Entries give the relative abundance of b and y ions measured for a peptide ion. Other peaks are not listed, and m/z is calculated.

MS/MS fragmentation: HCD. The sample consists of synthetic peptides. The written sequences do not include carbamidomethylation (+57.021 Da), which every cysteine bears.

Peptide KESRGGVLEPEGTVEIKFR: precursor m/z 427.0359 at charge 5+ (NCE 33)
173.0921 Th, 1 "b3++"
175.1190 Th, 30 "y1"
225.6448 Th, 2 "y3++"
258.1448 Th, 3 "b2"
282.1868 Th, 13 "y4++"
308.1641 Th, 9 "b6++"
322.1874 Th, 31 "y2"
346.7081 Th, 6 "y5++"
357.6983 Th, 96 "b7++"
392.5522 Th, 34 "y10+++"
396.2423 Th, 23 "y6++"
414.2403 Th, 100 "b8++"
446.7662 Th, 8 "y7++"
450.2823 Th, 49 "y3"
475.2769 Th, 42 "y8++"
478.7616 Th, 48 "b9++"
501.2780 Th, 2 "b4"
527.2880 Th, 6 "b10++"
539.7982 Th, 13 "y9++"
558.2994 Th, 6 "b5"
563.3664 Th, 40 "y4"
588.3246 Th, 18 "y10++"
615.3209 Th, 5 "b6"
692.4090 Th, 43 "y5"
714.3893 Th, 22 "b7"
791.4774 Th, 15 "y6"
827.4734 Th, 5 "b8"
892.5251 Th, 2 "y7"
949.5466 Th, 12 "y8"
956.5160 Th, 1 "b9"
1078.5891 Th, 6 "y9"

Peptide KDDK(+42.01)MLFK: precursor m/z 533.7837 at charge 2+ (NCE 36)
147.1128 Th, 100 "y1"
244.1292 Th, 13 "b2"
265.1345 Th, 6 "b4++"
294.1812 Th, 96 "y2"
359.1561 Th, 16 "b3"
407.2653 Th, 34 "y3"
529.2617 Th, 36 "b4"
538.3058 Th, 22 "y4"
660.3021 Th, 64 "b5"
708.4113 Th, 27 "y5"
773.3862 Th, 46 "b6"
823.4382 Th, 34 "y6"
920.4546 Th, 15 "b7"
938.4652 Th, 91 "y7"

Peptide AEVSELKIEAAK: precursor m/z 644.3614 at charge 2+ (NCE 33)
147.1128 Th, 24 "y1"
201.0870 Th, 100 "b2"
218.1499 Th, 14 "y2"
289.1870 Th, 15 "y3"
300.1554 Th, 15 "b3"
386.7500 Th, 3 "y7++"
387.1874 Th, 5 "b4"
418.2296 Th, 13 "y4"
451.2713 Th, 2 "y8++"
494.7873 Th, 34 "y9++"
516.2300 Th, 4 "b5"
531.3137 Th, 20 "y5"
544.3215 Th, 45 "y10++"
608.8428 Th, 10 "y11++"
629.3141 Th, 5 "b6"
659.4086 Th, 22 "y6"
757.4091 Th, 1 "b7"
772.4927 Th, 22 "y7"
870.4931 Th, 7 "b8"
901.5353 Th, 14 "y8"
988.5673 Th, 48 "y9"
999.5357 Th, 4 "b9"
1070.5729 Th, 5 "b10"
1087.6357 Th, 17 "y10"
1141.6100 Th, 3 "b11"

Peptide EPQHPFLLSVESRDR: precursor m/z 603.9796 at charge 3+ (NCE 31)
175.1190 Th, 9 "y1"
227.1026 Th, 1 "b2"
267.1432 Th, 6 "y4++"
355.1612 Th, 1 "b3"
424.7147 Th, 2 "y7++"
481.2567 Th, 3 "y8++"
492.2201 Th, 1 "b4"
533.2791 Th, 1 "y4"
537.7988 Th, 3 "y9++"
611.3329 Th, 5 "y10++"
659.8593 Th, 100 "y11++"
728.3888 Th, 17 "y12++"
792.4181 Th, 6 "y13++"
818.4099 Th, 2 "b14++"
848.4221 Th, 2 "y7"

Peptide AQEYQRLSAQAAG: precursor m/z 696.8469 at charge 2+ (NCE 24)
147.0764 Th, 4 "y2"
200.1030 Th, 36 "b2"
218.1135 Th, 11 "y3"
329.1456 Th, 11 "b3"
346.1721 Th, 11 "y4"
417.2092 Th, 7 "y5"
488.7460 Th, 7 "b8++"
524.2645 Th, 14 "b9++"
532.7778 Th, 14 "y10++"
588.2938 Th, 75 "b10++"
623.8124 Th, 100 "b11++"
659.3309 Th, 32 "b12++"
776.3686 Th, 7 "b6"
889.4526 Th, 18 "b7"
901.4850 Th, 7 "y9"
976.4847 Th, 29 "b8"
1047.5217 Th, 29 "b9"
1064.5483 Th, 18 "y10"
1175.5803 Th, 18 "b10"
1193.5909 Th, 25 "y11"
1246.6174 Th, 7 "b11"

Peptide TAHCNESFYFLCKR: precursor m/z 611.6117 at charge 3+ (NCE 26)
173.0921 Th, 10 "b2"
175.1190 Th, 10 "y1"
288.6679 Th, 10 "y4++"
303.2139 Th, 5 "y2"
310.1510 Th, 23 "b3"
357.1372 Th, 5 "b6++"
362.2021 Th, 31 "y5++"
400.6532 Th, 13 "b7++"
443.7338 Th, 46 "y6++"
463.2446 Th, 41 "y3"
474.1874 Th, 5 "b8++"
517.2680 Th, 13 "y7++"
555.7191 Th, 8 "b9++"
560.7841 Th, 10 "y8++"
576.3286 Th, 64 "y4"
584.2245 Th, 3 "b5"
625.3054 Th, 3 "y9++"
682.3268 Th, 15 "y10++"
713.2672 Th, 13 "b6"
723.3970 Th, 100 "y5"
762.3421 Th, 80 "y11++"
800.2992 Th, 33 "b7"
830.8716 Th, 54 "y12++"
886.4604 Th, 59 "y6"
947.3676 Th, 44 "b8"
1033.5288 Th, 15 "y7"
1110.4309 Th, 21 "b9"
1120.5608 Th, 8 "y8"
1257.4994 Th, 10 "b10"

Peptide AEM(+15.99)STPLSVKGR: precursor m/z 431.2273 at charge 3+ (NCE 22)
201.0870 Th, 27 "b2"
232.1404 Th, 1 "y2"
273.6715 Th, 2 "y5++"
348.1224 Th, 5 "b3"
360.2354 Th, 2 "y3"
378.7400 Th, 24 "y7++"
429.2638 Th, 11 "y8++"
459.3038 Th, 1 "y4"
472.7798 Th, 41 "y9++"
546.2975 Th, 100 "y10++"
610.8188 Th, 4 "y11++"
756.4727 Th, 8 "y7"

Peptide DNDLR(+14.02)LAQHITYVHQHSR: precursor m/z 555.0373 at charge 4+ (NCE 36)
175.1190 Th, 40 "y1"
200.1086 Th, 6 "y3++"
230.0771 Th, 10 "b2"
255.1368 Th, 19 "y6+++"
262.1510 Th, 35 "y2"
314.6561 Th, 6 "b5++"
332.6673 Th, 66 "y5++"
345.1041 Th, 9 "b3"
382.2015 Th, 28 "y6++"
399.2099 Th, 82 "y3"
426.5548 Th, 42 "y10+++"
463.7332 Th, 25 "y7++"
514.2570 Th, 67 "y8++"
527.2685 Th, 95 "y4"
539.2755 Th, 62 "b9++"
570.7991 Th, 48 "y9++"
595.8174 Th, 25 "b10++"
628.3049 Th, 26 "b5"
639.3286 Th, 37 "y10++"
646.3413 Th, 31 "b11++"
664.3274 Th, 100 "y5"
701.3716 Th, 67 "y17+++"
727.8730 Th, 23 "b12++"
738.8763 Th, 8 "y12++"
741.3890 Th, 9 "b6"
763.3958 Th, 33 "y6"
777.4072 Th, 10 "b13++"
795.4184 Th, 18 "y13++"
812.4261 Th, 32 "b7"
926.4591 Th, 33 "y7"
940.4847 Th, 87 "b8"
1027.5068 Th, 58 "y8"
1140.5908 Th, 10 "y9"

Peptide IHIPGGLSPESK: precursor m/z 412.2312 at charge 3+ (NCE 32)
147.1128 Th, 9 "y1"
230.6237 Th, 38 "y4++"
234.1448 Th, 57 "y2"
251.1503 Th, 87 "b2"
274.1397 Th, 11 "y5++"
288.1686 Th, 3 "b6++"
363.1874 Th, 13 "y3"
364.2343 Th, 100 "b3"
388.2267 Th, 2 "b8++"
436.2296 Th, 1 "y9++"
460.2402 Th, 78 "y4"
518.3085 Th, 4 "b5"
547.2722 Th, 49 "y5"
575.3300 Th, 61 "b6"
688.4141 Th, 14 "b7"
717.3777 Th, 2 "y7"
774.3992 Th, 2 "y8"

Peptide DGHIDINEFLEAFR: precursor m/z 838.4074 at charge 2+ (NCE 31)
175.1190 Th, 10 "y1"
310.1146 Th, 100 "b3"
322.1874 Th, 3 "y2"
393.2245 Th, 11 "y3"
423.1987 Th, 28 "b4"
538.2256 Th, 33 "b5"
635.3511 Th, 4 "y5"
651.3097 Th, 10 "b6"
752.3832 Th, 29 "y12++"
780.8939 Th, 4 "y13++"
782.4196 Th, 14 "y6"
911.4622 Th, 9 "y7"
1025.5051 Th, 33 "y8"
1138.5891 Th, 20 "y9"
1154.5476 Th, 2 "b10"
1253.6161 Th, 72 "y10"
1366.7002 Th, 30 "y11"

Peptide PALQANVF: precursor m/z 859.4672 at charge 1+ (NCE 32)
166.0863 Th, 5 "y1"
169.0972 Th, 83 "b2"
265.1547 Th, 6 "y2"
282.1812 Th, 76 "b3"
410.2398 Th, 100 "b4"
450.2347 Th, 7 "y4"
481.2769 Th, 80 "b5"
578.2933 Th, 70 "y5"
595.3198 Th, 62 "b6"
694.3882 Th, 45 "b7"